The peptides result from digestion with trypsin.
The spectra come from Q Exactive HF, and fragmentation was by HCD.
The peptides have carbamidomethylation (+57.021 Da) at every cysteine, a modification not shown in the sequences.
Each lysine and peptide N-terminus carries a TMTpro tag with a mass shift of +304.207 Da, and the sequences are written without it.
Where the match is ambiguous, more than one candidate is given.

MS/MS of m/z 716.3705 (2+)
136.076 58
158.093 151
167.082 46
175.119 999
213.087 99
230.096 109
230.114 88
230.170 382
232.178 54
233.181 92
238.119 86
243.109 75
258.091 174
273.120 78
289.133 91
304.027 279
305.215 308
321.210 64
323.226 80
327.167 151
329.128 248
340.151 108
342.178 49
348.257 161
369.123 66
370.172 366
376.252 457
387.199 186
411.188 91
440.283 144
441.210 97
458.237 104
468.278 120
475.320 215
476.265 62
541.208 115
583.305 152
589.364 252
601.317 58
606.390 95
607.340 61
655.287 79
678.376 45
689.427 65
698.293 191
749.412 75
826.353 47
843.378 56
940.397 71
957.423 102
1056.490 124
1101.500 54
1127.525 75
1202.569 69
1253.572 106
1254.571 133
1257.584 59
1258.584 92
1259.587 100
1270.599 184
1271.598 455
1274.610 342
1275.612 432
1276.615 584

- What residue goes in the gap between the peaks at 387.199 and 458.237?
  Subtraction gives 71.038, which matches the residue mass of alanine (A) (71.037).

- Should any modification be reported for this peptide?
  None to report.

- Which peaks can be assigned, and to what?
  y1-NH3 158.093; y1 175.119; y2-NH3 273.120; intact tag 305.215; int(PCA) 329.128; int(VNQ) 342.178; a1 348.257; y3-NH3 370.172; b1 376.252; y3 387.199; y4-NH3 441.210; y4 458.237; b2 475.320; int(PCAPD) 541.208; b3 589.364; y6-NH3 698.293; y7-NH3 826.353; y7 843.378; y8-NH3 940.397; y8 957.423; y9 1056.490

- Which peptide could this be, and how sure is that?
  AVNQPCAPDR
Confidence in the match: 0.99